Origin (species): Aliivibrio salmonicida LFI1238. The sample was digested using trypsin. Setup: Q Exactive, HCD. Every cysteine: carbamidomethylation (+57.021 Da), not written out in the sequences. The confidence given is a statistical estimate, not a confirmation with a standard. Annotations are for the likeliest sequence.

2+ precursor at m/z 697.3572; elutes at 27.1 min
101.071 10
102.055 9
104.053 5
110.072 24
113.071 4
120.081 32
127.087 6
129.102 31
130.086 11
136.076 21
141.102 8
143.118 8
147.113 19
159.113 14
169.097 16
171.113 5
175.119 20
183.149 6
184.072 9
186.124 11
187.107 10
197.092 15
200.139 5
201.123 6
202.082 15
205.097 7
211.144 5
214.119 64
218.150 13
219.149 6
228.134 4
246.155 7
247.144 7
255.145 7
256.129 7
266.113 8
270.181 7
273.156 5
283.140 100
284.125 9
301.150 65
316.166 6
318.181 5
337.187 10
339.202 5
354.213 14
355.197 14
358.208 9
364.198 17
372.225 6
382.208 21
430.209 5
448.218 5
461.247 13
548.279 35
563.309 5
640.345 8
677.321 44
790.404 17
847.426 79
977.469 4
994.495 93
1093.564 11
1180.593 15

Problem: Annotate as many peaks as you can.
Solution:
| m/z | ion |
|---|---|
| 101.071 | immonium Q |
| 102.055 | immonium E |
| 120.081 | immonium F |
| 143.118 | int. GL-CO |
| 159.113 | int. SV-CO |
| 169.097 | int. SV-H2O |
| 171.113 | int. GL |
| 175.119 | y1 |
| 184.072 | int. NS-H2O |
| 186.124 | a2 |
| 187.107 | int. SV |
| 197.092 | b2-NH3 |
| 202.082 | int. NS |
| 205.097 | int. FG |
| 214.119 | b2 |
| 219.149 | int. VF-CO |
| 246.155 | y2 |
| 247.144 | int. VF |
| 273.156 | a3 |
| 283.140 | b3-H2O |
| 284.125 | b3-NH3 |
| 301.150 | b3 |
| 318.181 | int. FGL |
| 382.208 | b4-H2O |
| 448.218 | int. NSVF |
| 461.247 | y4 |
| 548.279 | y5 |
| 677.321 | y6 |
| 790.404 | y7 |
| 847.426 | y8 |
| 977.469 | y9-NH3 |
| 994.495 | y9 |
| 1093.564 | y10 |
| 1180.593 | y11 |

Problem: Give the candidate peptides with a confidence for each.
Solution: VNSVFGLESSQAR
Certainty: 99%